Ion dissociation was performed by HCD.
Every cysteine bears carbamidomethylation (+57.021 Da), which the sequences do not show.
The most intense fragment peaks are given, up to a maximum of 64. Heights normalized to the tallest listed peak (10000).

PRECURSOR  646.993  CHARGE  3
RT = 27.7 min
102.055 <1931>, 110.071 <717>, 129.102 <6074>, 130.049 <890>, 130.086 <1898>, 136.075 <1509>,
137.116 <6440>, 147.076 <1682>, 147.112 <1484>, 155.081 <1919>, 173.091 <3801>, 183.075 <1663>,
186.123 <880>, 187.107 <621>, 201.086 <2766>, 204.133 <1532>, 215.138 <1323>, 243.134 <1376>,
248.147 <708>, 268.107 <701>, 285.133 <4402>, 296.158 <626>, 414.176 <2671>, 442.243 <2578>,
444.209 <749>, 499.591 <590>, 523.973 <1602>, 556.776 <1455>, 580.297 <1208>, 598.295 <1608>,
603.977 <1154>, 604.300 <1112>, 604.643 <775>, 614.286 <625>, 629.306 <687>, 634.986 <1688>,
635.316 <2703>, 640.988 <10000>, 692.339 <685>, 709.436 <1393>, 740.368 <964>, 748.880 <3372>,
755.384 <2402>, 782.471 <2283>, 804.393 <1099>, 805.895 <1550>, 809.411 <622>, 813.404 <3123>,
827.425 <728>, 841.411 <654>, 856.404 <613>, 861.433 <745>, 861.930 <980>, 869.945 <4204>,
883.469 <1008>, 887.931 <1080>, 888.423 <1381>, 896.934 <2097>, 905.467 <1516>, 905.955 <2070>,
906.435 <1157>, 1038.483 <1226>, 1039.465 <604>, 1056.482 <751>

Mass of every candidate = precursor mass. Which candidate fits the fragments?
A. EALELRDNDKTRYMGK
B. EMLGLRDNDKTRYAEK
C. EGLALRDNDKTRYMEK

A, peptide EALELRDNDKTRYMGK. b and y ions matched to peaks: 16 for A, 3 for B and 3 for C.

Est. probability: 99%
Fragment assignments:
102.055 a1
129.102 y1-H2O
130.086 y1-NH3
136.075 imm(Y)
147.112 y1
173.091 a2
183.075 b2-H2O
186.123 y2-H2O
187.107 y2-NH3
201.086 b2
204.133 y2
215.138 int. LE-CO
243.134 int. LE
296.158 b3-H2O
442.243 y7 2+
556.776 y9 2+
580.297 y14 3+
603.977 y15 3+
614.286 y10 2+
640.988 parent-H2O 3+
692.339 y11 2+
740.368 y12-NH3 2+
748.880 y12 2+
755.384 y6
804.393 y13-H2O 2+
809.411 b7-H2O
813.404 y13 2+
827.425 b7
861.433 y14-NH3 2+
861.930 y14-NH3 2+ M+1
869.945 y14 2+
883.469 y7
887.931 b15-H2O 2+
888.423 b15-NH3 2+
896.934 b15 2+
905.467 y15 2+
1038.483 b9-H2O
1039.465 b9-NH3
1056.482 b9